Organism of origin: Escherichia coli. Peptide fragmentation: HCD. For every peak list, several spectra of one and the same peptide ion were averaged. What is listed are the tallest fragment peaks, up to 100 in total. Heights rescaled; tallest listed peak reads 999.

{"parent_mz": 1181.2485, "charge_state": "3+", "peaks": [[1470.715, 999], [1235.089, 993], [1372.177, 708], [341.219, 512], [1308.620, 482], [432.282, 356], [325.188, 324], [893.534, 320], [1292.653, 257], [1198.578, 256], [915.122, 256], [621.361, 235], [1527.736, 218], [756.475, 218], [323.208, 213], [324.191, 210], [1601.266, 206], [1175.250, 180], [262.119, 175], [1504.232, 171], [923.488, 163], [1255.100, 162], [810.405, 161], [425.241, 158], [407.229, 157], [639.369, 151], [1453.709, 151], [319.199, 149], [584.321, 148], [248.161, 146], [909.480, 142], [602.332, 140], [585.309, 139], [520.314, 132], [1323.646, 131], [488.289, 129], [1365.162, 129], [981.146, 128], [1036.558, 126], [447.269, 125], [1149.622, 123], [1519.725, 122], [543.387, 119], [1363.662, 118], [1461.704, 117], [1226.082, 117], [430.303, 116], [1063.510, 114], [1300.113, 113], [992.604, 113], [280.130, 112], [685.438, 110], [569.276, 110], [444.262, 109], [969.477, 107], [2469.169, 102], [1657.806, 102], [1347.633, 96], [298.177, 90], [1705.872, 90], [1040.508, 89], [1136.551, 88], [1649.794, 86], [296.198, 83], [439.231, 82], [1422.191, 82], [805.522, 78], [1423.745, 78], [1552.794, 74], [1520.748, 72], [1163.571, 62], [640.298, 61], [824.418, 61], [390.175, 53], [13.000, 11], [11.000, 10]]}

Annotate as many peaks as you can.
248.161 [y2 +TK], 319.199 [y3 +A], 432.282 [y4 +I], 1136.551 [y10], 1292.653 [y11 +R], 1705.872 [y15], 1040.508 [y18++ +NME], 2469.169 [y21 +PYE], 1235.089 [y21++], 1308.620 [y22++ +F], 1365.162 [y23++ +L], 1422.191 [y24++ +N], 1470.715 [y25++ +P], 1527.736 [y26++ +N], 1601.266 [y27++ +F], 1657.806 [y28++ +I], 341.219 [b3 +QVI], 488.289 [b4 +F], 602.332 [b5 +N], 1226.082 [y21-H2O++], 1300.113 [y22-NH3++], 1461.704 [y25-H2O++], 323.208 [b3-H2O], 324.191 [b3-NH3], 584.321 [b5-H2O], 585.309 [b5-NH3], 909.480 [b8-NH3], 1372.177 [b23-H2O++], 1453.709 [b24-H2O++], 1175.250 [parent-H2O+++], 262.119 [int(FN)], 325.188 [int(PNL)], 439.231 [int(NPNL)]

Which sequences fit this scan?
1. QVIFNPNLFPYENMEGKIDRPEEYADIATK (high)

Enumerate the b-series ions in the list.
b3, b4 and b5.

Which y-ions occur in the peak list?
y2, y3, y4, y10, y11, y15, y18, y21, y22, y23, y24, y25, y26, y27 and y28.

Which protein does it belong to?
UPF0227 protein YcfP (ycfP, P0A8E1), residues 85 to 114.

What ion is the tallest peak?
Ion: y25++. m/z: 1470.715. Corresponds to the last 25 residues (PNLFPYENMEGKIDRPEEYADIATK), charge 2+.